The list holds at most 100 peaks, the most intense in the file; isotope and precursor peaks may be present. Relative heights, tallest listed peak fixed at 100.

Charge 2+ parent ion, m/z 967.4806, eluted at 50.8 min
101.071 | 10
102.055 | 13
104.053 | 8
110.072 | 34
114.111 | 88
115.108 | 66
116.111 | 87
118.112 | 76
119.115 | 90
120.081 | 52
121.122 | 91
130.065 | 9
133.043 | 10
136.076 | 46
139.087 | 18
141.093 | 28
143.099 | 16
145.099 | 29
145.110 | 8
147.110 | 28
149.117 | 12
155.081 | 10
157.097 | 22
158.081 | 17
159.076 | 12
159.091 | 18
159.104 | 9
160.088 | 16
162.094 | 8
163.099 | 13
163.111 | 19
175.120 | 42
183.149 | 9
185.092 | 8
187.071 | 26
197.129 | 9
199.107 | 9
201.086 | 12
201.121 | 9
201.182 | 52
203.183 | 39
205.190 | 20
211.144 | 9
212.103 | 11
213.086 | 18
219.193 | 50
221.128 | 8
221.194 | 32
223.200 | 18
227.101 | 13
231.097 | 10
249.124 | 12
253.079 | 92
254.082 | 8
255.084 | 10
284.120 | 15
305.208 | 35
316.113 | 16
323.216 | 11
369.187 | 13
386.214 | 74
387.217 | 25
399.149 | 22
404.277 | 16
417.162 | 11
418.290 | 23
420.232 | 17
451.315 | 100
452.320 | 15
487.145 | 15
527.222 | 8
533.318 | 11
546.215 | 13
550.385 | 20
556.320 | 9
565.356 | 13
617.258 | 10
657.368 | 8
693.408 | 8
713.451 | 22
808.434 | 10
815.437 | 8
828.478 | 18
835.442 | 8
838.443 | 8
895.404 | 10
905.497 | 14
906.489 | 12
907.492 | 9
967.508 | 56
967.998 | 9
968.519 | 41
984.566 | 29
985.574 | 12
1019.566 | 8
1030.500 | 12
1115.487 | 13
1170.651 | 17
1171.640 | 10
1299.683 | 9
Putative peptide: DAETFAEWGVDYVK[+304.2054] (prob. 0.99)
Calculated mass: 1932.9412 Da | Intensity explained: 40% | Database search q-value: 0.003 | Species: Penaeus vannamei | Residues the ladder does not order: D1-A2, F5-A6, G9-V10
Marked peaks: 102.06 [immonium E], 114.11 [reporter ion], 115.11 [reporter ion], 116.11 [reporter ion], 118.11 [reporter ion], 119.12 [reporter ion], 121.12 [reporter ion], 136.08 [immonium Y], 159.08 [a2], 159.09 [immonium W], 187.07 [b2], 316.11 [b3], 399.15 [b4-H2O], 417.16 [b4], 451.32 [y1], 452.32 [y1 iso1], 546.22 [b5-H2O], 550.39 [y2], 617.26 [b6-H2O], 713.45 [y3], 828.48 [y4], 984.57 [y6], 985.57 [y6 iso1], 1170.65 [y7], 1299.68 [y8]

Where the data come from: The sample analysed here came from Penaeus vannamei. Enzyme used for proteolysis: trypsin. Spectra were acquired on Q Exactive HF.